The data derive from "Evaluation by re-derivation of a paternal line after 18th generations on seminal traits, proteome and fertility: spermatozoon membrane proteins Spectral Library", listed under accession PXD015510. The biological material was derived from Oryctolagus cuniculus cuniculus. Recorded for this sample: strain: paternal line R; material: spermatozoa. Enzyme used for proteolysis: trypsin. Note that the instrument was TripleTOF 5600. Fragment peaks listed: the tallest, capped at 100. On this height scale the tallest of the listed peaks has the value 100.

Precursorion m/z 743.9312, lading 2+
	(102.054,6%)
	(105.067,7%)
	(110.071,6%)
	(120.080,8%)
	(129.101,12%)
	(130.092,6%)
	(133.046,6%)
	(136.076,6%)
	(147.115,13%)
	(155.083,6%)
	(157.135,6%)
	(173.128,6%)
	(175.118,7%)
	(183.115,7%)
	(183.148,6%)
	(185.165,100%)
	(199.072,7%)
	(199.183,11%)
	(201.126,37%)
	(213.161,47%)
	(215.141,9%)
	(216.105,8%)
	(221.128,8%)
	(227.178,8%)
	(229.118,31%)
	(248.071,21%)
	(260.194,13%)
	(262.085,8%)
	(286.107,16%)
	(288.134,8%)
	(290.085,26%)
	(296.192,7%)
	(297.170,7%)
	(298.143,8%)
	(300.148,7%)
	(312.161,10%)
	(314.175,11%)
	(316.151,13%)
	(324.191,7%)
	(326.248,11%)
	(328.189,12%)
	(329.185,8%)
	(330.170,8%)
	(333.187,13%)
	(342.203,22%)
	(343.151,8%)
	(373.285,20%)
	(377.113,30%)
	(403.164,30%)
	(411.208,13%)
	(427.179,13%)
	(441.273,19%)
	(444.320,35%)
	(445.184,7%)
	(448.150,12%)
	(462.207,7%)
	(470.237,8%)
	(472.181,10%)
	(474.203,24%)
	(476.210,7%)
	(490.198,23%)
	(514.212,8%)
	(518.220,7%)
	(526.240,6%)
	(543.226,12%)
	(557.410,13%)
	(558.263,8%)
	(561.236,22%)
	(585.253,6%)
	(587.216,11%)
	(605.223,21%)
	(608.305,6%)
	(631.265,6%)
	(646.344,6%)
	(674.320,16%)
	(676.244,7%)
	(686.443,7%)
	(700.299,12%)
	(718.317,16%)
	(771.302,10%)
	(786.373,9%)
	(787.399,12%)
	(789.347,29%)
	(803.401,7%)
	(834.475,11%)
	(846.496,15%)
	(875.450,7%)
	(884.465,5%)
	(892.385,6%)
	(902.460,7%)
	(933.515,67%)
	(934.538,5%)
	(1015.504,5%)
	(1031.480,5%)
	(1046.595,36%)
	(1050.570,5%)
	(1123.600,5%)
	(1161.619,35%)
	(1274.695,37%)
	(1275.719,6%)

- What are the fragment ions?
  102.054 -> imm(E), 147.115 -> y1, 185.165 -> a2, 213.161 -> b2, 260.194 -> y2, 298.143 -> internal-DLS-H2O, 314.175 -> internal-EIA, 316.151 -> internal-DLS, 326.248 -> b3, 328.189 -> internal-VLD, 342.203 -> internal-LDL, 373.285 -> y3, 377.113 -> internal-SC[Carbamidomethyl]E, 403.164 -> internal-C[Carbamidomethyl]EI, 441.273 -> b4, 444.320 -> y4, 474.203 -> internal-C[Carbamidomethyl]EIA, 490.198 -> internal-LSC[Carbamidomethyl]E, 557.410 -> y5, 686.443 -> y6, 933.515 -> y8, 1046.595 -> y9, 1161.619 -> y10, 1274.695 -> y11

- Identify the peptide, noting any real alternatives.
  #1 LVLDLSC[Carbamidomethyl]EIALLK (confidence 0.99)

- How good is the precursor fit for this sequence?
  A theoretical m/z of 743.9311 puts the error at +0.1 ppm.

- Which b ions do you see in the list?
  b2, b3 and b4.

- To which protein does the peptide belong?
  Zona pellucida binding protein (ZPBP, A0A5F9DF03), residues 202 to 214.

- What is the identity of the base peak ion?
  m/z 185.165: a2, the first 2 residues (LV), charge 1+, minus CO.